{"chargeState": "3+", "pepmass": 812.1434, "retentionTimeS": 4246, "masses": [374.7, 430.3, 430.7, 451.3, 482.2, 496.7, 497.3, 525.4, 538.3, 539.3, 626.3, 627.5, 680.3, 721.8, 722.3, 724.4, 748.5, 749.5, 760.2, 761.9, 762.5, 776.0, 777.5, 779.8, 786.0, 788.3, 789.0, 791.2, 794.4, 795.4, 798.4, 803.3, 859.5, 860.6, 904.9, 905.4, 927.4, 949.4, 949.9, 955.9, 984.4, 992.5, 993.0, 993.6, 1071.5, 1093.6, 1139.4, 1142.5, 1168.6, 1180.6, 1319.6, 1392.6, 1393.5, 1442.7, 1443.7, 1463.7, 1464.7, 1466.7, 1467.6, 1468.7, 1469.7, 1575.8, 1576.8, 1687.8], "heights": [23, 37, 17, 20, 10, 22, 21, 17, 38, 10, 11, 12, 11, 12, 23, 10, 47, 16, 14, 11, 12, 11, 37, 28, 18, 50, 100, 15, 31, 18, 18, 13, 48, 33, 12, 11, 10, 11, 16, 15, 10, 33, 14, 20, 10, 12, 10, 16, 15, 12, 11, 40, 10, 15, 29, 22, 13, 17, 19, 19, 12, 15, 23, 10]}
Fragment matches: 788.3 [b12++], 859.5 [y5], 538.3 [y7++], 430.3 [y5++], 860.6 [y5 isotope], 992.5 [b16++], 451.3 [y1], 1575.8 [b12], 803.3 [b5], 762.5 [y4], 680.3 [b10++]
Putative peptide: [TMTpro]-ARVDGTTIQLSEPPTLK[TMTpro], probability 90%
Mods: a TMTpro tag on the N-terminus and a TMTpro tag on K17
Monoisotopic mass: 2433.4088 Da
Matched intensity: 24%
Bonds covered: 5 of 16
Protein's organism: Streptomyces formicae
Measured neutral mass: 2433.408 Da

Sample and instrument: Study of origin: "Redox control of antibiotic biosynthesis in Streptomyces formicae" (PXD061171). Taxonomy: Streptomyces formicae. Experimental condition: material: whole-cell biomass; medium: SFM agar; time: 5 days growth. Proteins were cut into peptides with trypsin. Mass spectrometer: Orbitrap Eclipse. Fragmentation method: CID. Fragment tolerance: 0.5 m/z.